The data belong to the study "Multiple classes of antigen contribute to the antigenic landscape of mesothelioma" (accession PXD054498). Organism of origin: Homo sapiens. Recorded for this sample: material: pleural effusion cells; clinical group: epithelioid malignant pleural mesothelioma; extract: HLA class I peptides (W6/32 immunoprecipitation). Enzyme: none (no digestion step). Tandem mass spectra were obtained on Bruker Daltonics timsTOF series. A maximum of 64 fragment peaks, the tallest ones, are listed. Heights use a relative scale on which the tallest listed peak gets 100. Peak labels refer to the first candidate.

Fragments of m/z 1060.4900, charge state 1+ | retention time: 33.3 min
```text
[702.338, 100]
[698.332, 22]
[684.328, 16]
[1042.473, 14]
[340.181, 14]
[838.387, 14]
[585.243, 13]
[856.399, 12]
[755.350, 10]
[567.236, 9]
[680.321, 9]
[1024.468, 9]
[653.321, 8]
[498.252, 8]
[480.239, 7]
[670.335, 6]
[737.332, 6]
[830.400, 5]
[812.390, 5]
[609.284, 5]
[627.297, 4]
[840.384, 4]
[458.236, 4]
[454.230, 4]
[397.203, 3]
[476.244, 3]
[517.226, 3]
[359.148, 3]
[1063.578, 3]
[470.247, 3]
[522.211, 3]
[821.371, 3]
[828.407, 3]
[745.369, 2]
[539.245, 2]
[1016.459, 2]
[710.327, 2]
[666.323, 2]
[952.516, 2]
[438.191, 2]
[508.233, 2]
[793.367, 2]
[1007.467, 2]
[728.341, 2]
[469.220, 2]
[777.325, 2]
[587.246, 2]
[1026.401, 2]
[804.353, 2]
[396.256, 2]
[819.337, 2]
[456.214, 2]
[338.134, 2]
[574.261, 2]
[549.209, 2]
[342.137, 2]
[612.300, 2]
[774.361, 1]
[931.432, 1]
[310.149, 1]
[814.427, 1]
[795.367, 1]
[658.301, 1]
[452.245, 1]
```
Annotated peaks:
y4 476.244
y6 702.338
y7 830.400
y8 931.432
b3 359.148
b4 456.214
b5 585.243
b6 698.332
b7 755.350
b8 856.399
y4-H2O 458.236
y6-H2O 684.328
y7-H2O 812.390
b4-H2O 438.191
b5-H2O 567.236
b6-H2O 680.321
b7-H2O 737.332
b8-H2O 838.387
a6 670.335
a8 828.407
p-H2O 1042.473
int(PEL) 340.181
int(PELG) 397.203
int(PELGT) 498.252
Possible identities: {"ETQPELGTW": "99%"}
Modified residues: none
Formula: C47H69N11O17
Calculated mass: 1059.4873 Da
Cleavages seen: 8 of 8
Protein's organism: Homo sapiens
Order not fixed by the main ion series: none